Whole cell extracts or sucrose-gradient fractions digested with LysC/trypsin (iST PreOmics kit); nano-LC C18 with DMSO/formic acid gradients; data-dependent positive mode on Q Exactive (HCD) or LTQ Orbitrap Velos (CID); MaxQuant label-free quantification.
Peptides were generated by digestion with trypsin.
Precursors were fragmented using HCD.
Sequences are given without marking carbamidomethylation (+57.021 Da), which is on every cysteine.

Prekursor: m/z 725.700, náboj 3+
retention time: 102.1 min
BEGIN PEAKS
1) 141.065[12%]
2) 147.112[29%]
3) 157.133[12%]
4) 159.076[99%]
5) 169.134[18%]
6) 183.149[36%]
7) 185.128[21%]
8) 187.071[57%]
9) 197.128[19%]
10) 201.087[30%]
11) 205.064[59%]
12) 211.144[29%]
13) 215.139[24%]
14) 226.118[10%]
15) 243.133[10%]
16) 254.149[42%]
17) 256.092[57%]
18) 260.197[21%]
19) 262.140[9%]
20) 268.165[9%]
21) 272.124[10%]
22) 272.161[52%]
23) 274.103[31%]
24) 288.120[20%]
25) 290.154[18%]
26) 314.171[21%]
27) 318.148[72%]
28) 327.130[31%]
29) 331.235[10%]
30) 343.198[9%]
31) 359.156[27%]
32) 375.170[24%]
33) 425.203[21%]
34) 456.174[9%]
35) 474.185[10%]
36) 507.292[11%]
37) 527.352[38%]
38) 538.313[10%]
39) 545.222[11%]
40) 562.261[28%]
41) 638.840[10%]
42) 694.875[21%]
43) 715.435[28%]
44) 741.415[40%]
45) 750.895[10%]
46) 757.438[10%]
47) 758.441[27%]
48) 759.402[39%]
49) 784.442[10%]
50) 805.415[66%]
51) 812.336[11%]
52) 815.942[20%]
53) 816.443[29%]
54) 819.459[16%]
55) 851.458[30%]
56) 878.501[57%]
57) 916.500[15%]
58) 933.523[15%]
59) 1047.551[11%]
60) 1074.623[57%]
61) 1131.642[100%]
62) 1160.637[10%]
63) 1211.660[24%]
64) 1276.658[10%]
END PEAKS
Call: DASAEAIEIDLNKPM(+15.99)AETLK
Est. probability: 99%
Could also be: none in contention
Formula: C92H155N23O35S; Backbone bonds with an ion: 11 of 19; Protein: Fumarate hydratase class I (fumB, Q6ML67); Neutral mass: 2174.078 Da; Order not shown by the fragments: D1-A2, A4-E5, I9-D10, N12-K13, P14-T18
Fragment matches:
BEGIN PEAKS
1) 141.065[12%] <n/a>
2) 147.112[29%] <y1>
3) 157.133[12%] <n/a>
4) 159.076[99%] <a2>
5) 169.134[18%] <n/a>
6) 183.149[36%] <n/a>
7) 185.128[21%] <n/a>
8) 187.071[57%] <b2>
9) 197.128[19%] <n/a>
10) 201.087[30%] <n/a>
11) 205.064[59%] <n/a>
12) 211.144[29%] <n/a>
13) 215.139[24%] <n/a>
14) 226.118[10%] <n/a>
15) 243.133[10%] <n/a>
16) 254.149[42%] <n/a>
17) 256.092[57%] <b3-H2O>
18) 260.197[21%] <y2>
19) 262.140[9%] <n/a>
20) 268.165[9%] <n/a>
21) 272.124[10%] <internal AEA>
22) 272.161[52%] <y5-H2O 2+>
23) 274.103[31%] <b3>
24) 288.120[20%] <internal SAE>
25) 290.154[18%] <n/a>
26) 314.171[21%] <internal EAI>
27) 318.148[72%] <n/a>
28) 327.130[31%] <b4-H2O>
29) 331.235[10%] <n/a>
30) 343.198[9%] <n/a>
31) 359.156[27%] <internal ASAE>
32) 375.170[24%] <n/a>
33) 425.203[21%] <n/a>
34) 456.174[9%] <b5-H2O>
35) 474.185[10%] <b5>
36) 507.292[11%] <n/a>
37) 527.352[38%] <n/a>
38) 538.313[10%] <n/a>
39) 545.222[11%] <b6>
40) 562.261[28%] <n/a>
41) 638.840[10%] <n/a>
42) 694.875[21%] <y12 2+>
43) 715.435[28%] <n/a>
44) 741.415[40%] <y7-CH4SO>
45) 750.895[10%] <y13-NH3 2+>
46) 757.438[10%] <n/a>
47) 758.441[27%] <n/a>
48) 759.402[39%] <y13 2+>
49) 784.442[10%] <n/a>
50) 805.415[66%] <y7>
51) 812.336[11%] <n/a>
52) 815.942[20%] <y14 2+>
53) 816.443[29%] <y14 2+ isotope>
54) 819.459[16%] <y15-CH4SO 2+>
55) 851.458[30%] <y15 2+>
56) 878.501[57%] <n/a>
57) 916.500[15%] <n/a>
58) 933.523[15%] <n/a>
59) 1047.551[11%] <y9>
60) 1074.623[57%] <n/a>
61) 1131.642[100%] <n/a>
62) 1160.637[10%] <y10>
63) 1211.660[24%] <y11-CH4SO>
64) 1276.658[10%] <n/a>
END PEAKS